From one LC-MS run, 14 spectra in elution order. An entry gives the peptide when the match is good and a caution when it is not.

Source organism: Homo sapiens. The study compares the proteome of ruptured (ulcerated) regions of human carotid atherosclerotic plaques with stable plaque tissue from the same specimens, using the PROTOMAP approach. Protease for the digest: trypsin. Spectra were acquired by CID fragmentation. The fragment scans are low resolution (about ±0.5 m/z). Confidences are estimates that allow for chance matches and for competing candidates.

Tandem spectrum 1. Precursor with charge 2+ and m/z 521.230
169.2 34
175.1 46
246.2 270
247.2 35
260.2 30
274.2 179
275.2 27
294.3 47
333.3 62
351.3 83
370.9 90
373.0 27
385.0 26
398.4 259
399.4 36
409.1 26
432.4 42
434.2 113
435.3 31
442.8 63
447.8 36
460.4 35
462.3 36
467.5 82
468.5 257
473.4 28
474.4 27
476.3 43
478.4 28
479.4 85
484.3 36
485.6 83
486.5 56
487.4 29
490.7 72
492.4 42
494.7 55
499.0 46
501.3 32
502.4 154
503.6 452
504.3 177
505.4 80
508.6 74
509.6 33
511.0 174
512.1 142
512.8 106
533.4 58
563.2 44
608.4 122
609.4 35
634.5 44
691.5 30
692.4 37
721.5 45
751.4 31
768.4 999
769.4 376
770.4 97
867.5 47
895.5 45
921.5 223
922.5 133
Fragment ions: 294.3 [y2], 351.3 [y3], 479.4 [y4], 608.4 [y5], 768.4 [y6], 867.5 [y7], 274.2 [b2], 434.2 [b3], 563.2 [b4], 691.5 [b5], 895.5 [b7], 333.3 [y3-H2O], 462.3 [y4-NH3], 751.4 [y6-NH3], 246.2 [a2], 435.3 [b3 M+1], 609.4 [y5 M+1], 769.4 [y6 M+1]
Proposed peptides: {"C[+71.0371]VC[+57.0215]EQGFK": 0.90}

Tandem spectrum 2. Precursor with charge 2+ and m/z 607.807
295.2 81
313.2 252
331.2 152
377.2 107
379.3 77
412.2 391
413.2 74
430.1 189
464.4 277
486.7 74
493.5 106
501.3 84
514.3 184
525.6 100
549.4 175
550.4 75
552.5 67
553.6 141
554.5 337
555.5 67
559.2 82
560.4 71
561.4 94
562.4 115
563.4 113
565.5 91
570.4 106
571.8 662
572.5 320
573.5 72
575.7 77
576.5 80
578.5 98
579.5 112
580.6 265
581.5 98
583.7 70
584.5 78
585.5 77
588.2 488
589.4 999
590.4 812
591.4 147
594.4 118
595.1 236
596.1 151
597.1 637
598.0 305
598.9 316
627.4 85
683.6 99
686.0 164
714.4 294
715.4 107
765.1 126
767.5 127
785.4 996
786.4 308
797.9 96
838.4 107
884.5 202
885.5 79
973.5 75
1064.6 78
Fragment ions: 377.2 [y3], 514.3 [y4], 627.4 [y5], 714.4 [y6], 785.4 [y7], 884.5 [y8], 493.5 [y9^2], 331.2 [b3], 430.1 [b4], 501.3 [b5], 588.2 [b6], 838.4 [b8], 767.5 [y7-H2O], 313.2 [b3-H2O], 412.2 [b4-H2O], 598.9 [precursor-H2O^2], 715.4 [y6 M+1], 786.4 [y7 M+1], 885.5 [y8 M+1]
Proposed peptides: {"[+27.9949]-SNTVASLHTEK": 0.90}

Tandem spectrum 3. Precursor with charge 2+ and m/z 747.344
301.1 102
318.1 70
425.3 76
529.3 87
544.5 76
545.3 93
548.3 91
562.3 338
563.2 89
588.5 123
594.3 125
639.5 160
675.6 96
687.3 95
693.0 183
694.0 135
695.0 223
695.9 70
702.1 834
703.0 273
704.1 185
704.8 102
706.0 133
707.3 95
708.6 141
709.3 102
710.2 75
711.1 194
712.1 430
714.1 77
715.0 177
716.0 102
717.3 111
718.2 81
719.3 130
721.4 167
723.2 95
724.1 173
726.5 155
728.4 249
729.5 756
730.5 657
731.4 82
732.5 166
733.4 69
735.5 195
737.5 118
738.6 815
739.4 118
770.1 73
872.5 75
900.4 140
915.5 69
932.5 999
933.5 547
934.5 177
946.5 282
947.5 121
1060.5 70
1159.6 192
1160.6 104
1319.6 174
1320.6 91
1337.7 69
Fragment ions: 594.3 [y4], 707.3 [y5], 932.5 [y7], 588.5 [y9^2], 675.6 [y10^2], 562.3 [b5], 900.4 [b8], 1060.5 [b9], 1159.6 [b10], 1319.6 [b11], 318.1 [y2-NH3], 915.5 [y7-NH3], 301.1 [b3-H2O], 545.3 [b5-NH3], 872.5 [a8], 738.6 [precursor-H2O^2], 563.2 [b5 M+1], 933.5 [y7 M+1], 1160.6 [b10 M+1], 1320.6 [b11 M+1]
Proposed peptides: {"GSC[+71.0371]SRPQLC[+57.0215]VC[+57.0215]R": 0.70}

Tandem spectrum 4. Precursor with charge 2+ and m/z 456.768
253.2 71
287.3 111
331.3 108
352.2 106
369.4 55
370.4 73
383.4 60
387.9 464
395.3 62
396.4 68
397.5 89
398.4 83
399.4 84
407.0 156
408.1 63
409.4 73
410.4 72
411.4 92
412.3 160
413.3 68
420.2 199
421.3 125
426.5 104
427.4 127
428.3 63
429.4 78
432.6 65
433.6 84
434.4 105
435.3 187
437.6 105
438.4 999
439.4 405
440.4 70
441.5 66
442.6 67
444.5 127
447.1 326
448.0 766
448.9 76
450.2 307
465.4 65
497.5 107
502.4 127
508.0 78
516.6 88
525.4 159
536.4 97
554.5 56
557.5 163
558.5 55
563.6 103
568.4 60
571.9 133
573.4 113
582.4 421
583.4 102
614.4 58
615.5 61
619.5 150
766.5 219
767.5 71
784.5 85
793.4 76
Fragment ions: 331.3 [y3], 615.5 [y6], 412.3 [b3], 525.4 [b4], 582.4 [b5], 766.5 [b7], 395.3 [b3-NH3], 554.5 [a5], 448.0 [precursor-H2O^2], 583.4 [b5 M+1], 767.5 [b7 M+1]
Proposed peptides: {"[+27.9949]-RLNIGPSK": 0.70}

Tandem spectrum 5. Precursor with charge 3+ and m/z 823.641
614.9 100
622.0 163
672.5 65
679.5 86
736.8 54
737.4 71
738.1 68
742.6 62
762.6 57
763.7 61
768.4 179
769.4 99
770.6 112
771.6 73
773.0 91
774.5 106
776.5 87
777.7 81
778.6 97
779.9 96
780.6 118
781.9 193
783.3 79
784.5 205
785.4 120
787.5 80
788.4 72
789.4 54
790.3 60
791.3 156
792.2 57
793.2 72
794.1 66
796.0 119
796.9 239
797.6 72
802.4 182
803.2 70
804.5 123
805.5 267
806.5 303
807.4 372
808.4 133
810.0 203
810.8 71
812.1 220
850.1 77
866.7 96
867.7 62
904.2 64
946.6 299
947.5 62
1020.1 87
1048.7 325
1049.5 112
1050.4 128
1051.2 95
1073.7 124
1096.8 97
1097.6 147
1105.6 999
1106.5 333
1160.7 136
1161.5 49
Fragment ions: 614.9 [y10^2], 672.5 [y11^2], 810.0 [y13^2], 946.6 [y15^2], 1020.1 [y16^2], 1048.7 [y17^2], 1105.6 [y18^2], 781.9 [b13^2]
Proposed peptides: {"C[+57.0215]VNGM[+15.9949]C[+71.0371]VC[+57.0215]DDGYTGEDC[+57.0215]RDR": 0.40}

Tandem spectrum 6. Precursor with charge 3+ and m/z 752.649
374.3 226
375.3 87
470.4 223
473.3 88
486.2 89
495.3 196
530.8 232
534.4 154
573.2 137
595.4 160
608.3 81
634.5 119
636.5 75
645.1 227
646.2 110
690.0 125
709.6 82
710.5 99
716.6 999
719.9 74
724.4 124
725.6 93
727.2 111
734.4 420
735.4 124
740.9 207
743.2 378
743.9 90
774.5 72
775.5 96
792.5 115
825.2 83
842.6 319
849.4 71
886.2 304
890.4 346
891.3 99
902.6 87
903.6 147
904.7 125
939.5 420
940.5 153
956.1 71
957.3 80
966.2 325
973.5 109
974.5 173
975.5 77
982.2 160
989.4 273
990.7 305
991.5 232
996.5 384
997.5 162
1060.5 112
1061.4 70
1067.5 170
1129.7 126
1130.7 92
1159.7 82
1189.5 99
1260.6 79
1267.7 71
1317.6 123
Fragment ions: 608.3 [y5], 939.5 [y8], 470.4 [y8^2], 996.5 [y9], 1067.5 [y10], 534.4 [y10^2], 1267.7 [y12], 634.5 [y12^2], 842.6 [y16^2], 886.2 [y17^2], 966.2 [y18^2], 486.2 [b3], 573.2 [b4], 727.2 [b6], 890.4 [b7], 989.4 [b8], 495.3 [b8^2], 1060.5 [b9], 530.8 [b9^2], 1189.5 [b10], 595.4 [b10^2], 1260.6 [b11], 1317.6 [b12], 825.2 [b15^2], 990.7 [b18^2], 982.2 [b18-H2O^2], 891.3 [b7 M+1], 940.5 [y8 M+1], 997.5 [y9 M+1], 1061.4 [b9 M+1]
Proposed peptides: {"[+27.9949]-C[+57.0215]HC[+57.0215]SPGYVAEAGPPHC[+57.0215]TAKE": 0.85}

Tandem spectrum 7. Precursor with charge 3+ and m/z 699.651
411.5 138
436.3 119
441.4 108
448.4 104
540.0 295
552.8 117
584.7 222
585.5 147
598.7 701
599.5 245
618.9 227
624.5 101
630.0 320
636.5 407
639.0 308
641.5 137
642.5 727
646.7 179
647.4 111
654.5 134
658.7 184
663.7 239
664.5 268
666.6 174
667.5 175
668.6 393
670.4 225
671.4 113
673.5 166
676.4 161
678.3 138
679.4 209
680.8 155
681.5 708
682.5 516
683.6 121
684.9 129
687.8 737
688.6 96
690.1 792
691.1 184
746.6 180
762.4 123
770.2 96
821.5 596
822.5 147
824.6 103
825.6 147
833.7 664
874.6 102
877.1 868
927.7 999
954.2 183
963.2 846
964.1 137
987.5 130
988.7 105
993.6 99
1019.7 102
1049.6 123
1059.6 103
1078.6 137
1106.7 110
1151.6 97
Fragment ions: 448.4 [y4], 821.5 [y7], 411.5 [y7^2], 1078.6 [y9], 540.0 [y9^2], 668.6 [y11^2], 746.6 [y12^2], 833.7 [y13^2], 877.1 [y14^2], 927.7 [y15^2], 963.2 [y16^2], 642.5 [y16^3], 762.4 [b7], 639.0 [b11^2], 825.6 [b14^2], 822.5 [y7 M+1]
Proposed peptides: {"ATATSC[+71.0371]RPC[+57.0215]PC[+57.0215]PYIDASR": 0.90}

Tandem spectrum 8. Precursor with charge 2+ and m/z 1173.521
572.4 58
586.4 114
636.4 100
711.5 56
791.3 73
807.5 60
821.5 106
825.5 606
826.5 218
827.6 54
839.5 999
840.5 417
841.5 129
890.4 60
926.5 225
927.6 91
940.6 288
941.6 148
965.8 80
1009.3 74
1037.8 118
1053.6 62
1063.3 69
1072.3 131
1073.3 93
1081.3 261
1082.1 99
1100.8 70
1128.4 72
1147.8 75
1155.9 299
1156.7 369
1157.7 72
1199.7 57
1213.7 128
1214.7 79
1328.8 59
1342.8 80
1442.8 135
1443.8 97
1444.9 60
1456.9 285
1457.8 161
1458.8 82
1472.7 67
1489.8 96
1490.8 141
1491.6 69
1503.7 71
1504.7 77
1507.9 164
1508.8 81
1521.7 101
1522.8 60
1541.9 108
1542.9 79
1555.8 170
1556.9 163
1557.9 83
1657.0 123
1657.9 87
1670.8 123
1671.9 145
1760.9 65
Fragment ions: 586.4 [y5], 839.5 [y8], 940.6 [y9], 1053.6 [y10], 1213.7 [y11], 1342.8 [y12], 1456.9 [y13], 1555.8 [y14], 1670.8 [y15], 965.8 [y17^2], 1009.3 [y18^2], 1037.8 [y19^2], 1081.3 [y20^2], 791.3 [b8], 890.4 [b9], 1760.9 [b17], 821.5 [y8-H2O], 1489.8 [b14-H2O], 1490.8 [b14-NH3], 840.5 [y8 M+1], 941.6 [y9 M+1], 1214.7 [y11 M+1], 1457.8 [y13 M+1], 1491.6 [b14-NH3 M+1], 1556.9 [y14 M+1], 1671.9 [y15 M+1]
Proposed peptides: {"GQSGSC[+57.0215]VDVNEC[+57.0215]LTPGVC[+71.0371]AHGK": 0.70}

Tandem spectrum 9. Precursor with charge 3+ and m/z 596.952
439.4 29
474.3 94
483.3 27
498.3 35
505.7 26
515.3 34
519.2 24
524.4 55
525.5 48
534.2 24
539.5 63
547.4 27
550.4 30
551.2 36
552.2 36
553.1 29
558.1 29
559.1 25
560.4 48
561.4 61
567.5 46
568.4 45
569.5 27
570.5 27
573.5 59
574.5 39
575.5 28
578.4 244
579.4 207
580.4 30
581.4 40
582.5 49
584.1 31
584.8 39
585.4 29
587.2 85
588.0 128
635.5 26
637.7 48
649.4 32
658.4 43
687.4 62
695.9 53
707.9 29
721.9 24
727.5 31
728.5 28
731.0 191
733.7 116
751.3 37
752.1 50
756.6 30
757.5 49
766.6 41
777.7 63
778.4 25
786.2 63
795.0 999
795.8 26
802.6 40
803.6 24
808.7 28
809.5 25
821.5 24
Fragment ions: 474.3 [y4], 731.0 [y12^2], 795.0 [y14^2], 515.3 [b6]
Proposed peptides: {"SIGASVEFH[+57.0215]C[+57.0215]AVPSDR": 0.20, "SIGASVE[+57.0215]FHC[+57.0215]AVPSDR": 0.15}
The doubt is over which residue is modified.

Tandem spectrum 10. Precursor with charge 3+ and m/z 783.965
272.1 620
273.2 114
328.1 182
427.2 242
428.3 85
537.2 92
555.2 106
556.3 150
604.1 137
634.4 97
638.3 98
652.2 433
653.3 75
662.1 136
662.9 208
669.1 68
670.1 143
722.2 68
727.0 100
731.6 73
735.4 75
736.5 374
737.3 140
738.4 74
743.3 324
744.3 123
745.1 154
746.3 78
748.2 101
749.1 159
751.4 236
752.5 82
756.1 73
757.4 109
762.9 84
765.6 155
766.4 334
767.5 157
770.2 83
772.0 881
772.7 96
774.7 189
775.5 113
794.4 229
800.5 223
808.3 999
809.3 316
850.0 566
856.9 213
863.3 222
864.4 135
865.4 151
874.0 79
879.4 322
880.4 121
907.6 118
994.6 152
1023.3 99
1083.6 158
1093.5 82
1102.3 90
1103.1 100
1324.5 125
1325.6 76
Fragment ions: 537.2 [y4], 652.2 [y5], 751.4 [y6], 808.3 [y7], 879.4 [y8], 1083.6 [y10], 874.0 [y15^2], 604.1 [b5], 863.3 [b7], 1023.3 [b8], 634.4 [b10^2], 1324.5 [b11], 662.9 [b11^2], 736.5 [b12^2], 772.0 [b13^2], 800.5 [b14^2], 850.0 [b15^2], 907.6 [b16^2], 994.6 [b17^2], 1102.3 [b19^2], 735.4 [y13-H2O^2], 272.1 [b2-H2O], 746.3 [b6-H2O], 762.9 [b13-H2O^2], 1093.5 [b19-H2O^2], 653.3 [y5 M+1], 752.5 [y6 M+1], 809.3 [y7 M+1], 864.4 [b7 M+1], 880.4 [y8 M+1], 1325.6 [b11 M+1]
Proposed peptides: {"C[+57.0215]EEGQC[+57.0215]VC[+57.0215]DEGFAGVDC[+71.0371]SEK": 0.75}

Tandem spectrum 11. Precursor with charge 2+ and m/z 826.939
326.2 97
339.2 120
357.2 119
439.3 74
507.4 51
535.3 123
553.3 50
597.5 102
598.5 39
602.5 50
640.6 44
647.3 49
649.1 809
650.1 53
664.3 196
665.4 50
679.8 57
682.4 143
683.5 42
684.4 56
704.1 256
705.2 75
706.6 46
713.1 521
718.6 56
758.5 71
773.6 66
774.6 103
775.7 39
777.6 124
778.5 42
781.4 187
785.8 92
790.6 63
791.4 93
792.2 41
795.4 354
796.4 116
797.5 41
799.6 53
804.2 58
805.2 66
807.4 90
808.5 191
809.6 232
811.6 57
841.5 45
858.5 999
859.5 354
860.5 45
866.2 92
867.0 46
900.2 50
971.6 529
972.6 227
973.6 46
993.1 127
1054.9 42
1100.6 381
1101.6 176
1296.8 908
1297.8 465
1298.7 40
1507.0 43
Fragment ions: 647.3 [y5], 858.5 [y7], 971.6 [y8], 1100.6 [y9], 1296.8 [y11], 649.1 [y11^2], 713.1 [y12^2], 357.2 [b3], 553.3 [b5], 682.4 [b6], 795.4 [b7], 841.5 [y7-NH3], 704.1 [y12-H2O^2], 339.2 [b3-H2O], 535.3 [b5-H2O], 664.3 [b6-H2O], 777.6 [b7-H2O], 683.5 [b6 M+1], 796.4 [b7 M+1], 859.5 [y7 M+1], 972.6 [y8 M+1], 1101.6 [y9 M+1], 1297.8 [y11 M+1]
Proposed peptides: {"EVQPVELPNC[+71.0371]NLVK": 0.70}

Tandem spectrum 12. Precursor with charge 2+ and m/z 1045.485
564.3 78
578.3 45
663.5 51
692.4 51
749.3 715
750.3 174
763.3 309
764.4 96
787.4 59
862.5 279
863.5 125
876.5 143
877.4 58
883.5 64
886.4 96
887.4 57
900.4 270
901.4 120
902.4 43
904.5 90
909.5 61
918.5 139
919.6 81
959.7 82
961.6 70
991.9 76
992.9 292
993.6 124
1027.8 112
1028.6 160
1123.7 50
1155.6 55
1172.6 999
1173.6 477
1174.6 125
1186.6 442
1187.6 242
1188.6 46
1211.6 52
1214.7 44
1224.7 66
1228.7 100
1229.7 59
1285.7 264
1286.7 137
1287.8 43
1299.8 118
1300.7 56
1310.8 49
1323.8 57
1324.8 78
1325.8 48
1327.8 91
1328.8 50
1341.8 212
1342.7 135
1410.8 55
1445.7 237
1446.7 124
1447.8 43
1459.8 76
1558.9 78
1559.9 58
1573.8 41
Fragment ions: 564.3 [y4], 692.4 [y5], 749.3 [y6], 862.5 [y7], 961.6 [y8], 1172.6 [y10], 1285.7 [y11], 1445.7 [y12], 1558.9 [y13], 959.7 [y16^2], 918.5 [b8], 1228.7 [b11], 1341.8 [b12], 1155.6 [y10-NH3], 787.4 [b7-H2O], 900.4 [b8-H2O], 1211.6 [b11-NH3], 1323.8 [b12-H2O], 1324.8 [b12-NH3], 750.3 [y6 M+1], 863.5 [y7 M+1], 919.6 [b8 M+1], 1173.6 [y10 M+1], 1229.7 [b11 M+1], 1286.7 [y11 M+1], 1325.8 [b12-NH3 M+1], 1342.7 [b12 M+1], 1446.7 [y12 M+1], 1559.9 [y13 M+1]
Proposed peptides: {"ATGQC[+71.0371]LC[+57.0215]LPNVIGQNC[+57.0215]DR": 0.70}

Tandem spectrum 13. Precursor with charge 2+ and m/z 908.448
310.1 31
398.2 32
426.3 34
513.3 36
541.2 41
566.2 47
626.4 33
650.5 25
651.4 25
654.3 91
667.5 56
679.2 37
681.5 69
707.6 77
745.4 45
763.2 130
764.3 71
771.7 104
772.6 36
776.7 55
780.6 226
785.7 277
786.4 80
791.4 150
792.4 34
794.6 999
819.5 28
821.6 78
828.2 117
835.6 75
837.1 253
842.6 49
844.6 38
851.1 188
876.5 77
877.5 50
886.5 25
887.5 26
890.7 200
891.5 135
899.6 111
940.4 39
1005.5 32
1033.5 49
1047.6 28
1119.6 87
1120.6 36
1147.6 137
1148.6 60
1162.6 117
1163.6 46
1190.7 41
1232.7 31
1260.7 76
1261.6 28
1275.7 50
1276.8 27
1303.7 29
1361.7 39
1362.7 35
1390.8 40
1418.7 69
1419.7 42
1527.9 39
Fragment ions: 398.2 [y3], 513.3 [y4], 626.4 [y5], 763.2 [y6], 876.5 [y7], 1005.5 [y8], 1119.6 [y9], 1232.7 [y10], 667.5 [y11^2], 780.6 [y13^2], 837.1 [y14^2], 940.4 [b8], 1190.7 [b10], 1303.7 [b11], 1418.7 [b12], 745.4 [y6-H2O], 771.7 [y13-H2O^2], 828.2 [y14-H2O^2], 566.2 [b5-H2O], 679.2 [b6-H2O], 794.6 [b7-NH3], 1162.6 [a10], 1275.7 [a11], 1390.8 [a12], 899.6 [precursor-H2O^2], 764.3 [y6 M+1], 877.5 [y7 M+1], 1120.6 [y9 M+1], 1419.7 [b12 M+1]
Proposed peptides: {"[+27.9949]-DLPETLNELHLDHNK": 0.65, "DLPET[+27.9949]LNELHLDHNK": 0.20}
The doubt is over which residue is modified.

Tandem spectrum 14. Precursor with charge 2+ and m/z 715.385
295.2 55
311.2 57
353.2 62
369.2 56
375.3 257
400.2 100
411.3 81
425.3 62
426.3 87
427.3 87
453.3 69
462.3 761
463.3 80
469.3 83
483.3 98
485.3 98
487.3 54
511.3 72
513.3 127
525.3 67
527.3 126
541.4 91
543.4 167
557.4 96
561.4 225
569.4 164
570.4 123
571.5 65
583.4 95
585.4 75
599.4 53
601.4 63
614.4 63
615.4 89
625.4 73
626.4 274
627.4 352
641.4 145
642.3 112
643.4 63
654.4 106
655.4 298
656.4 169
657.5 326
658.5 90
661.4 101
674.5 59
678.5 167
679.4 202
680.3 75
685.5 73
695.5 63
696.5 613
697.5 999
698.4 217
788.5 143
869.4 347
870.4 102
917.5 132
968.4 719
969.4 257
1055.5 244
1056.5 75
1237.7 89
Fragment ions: 375.3 [y3], 462.3 [y4], 561.4 [y5], 674.5 [y6], 788.5 [y7], 917.5 [y8], 400.2 [b3], 513.3 [b4], 642.3 [b5], 869.4 [b7], 968.4 [b8], 1055.5 [b9], 543.4 [y5-H2O], 657.5 [y6-NH3], 1237.7 [b11-H2O], 485.3 [a4], 614.4 [a5], 463.3 [y4 M+1], 643.4 [b5 M+1], 658.5 [y6-NH3 M+1], 870.4 [b7 M+1], 969.4 [b8 M+1], 1056.5 [b9 M+1]
Proposed peptides: {"[+27.9949]-LEELENLVSSLR": 0.90}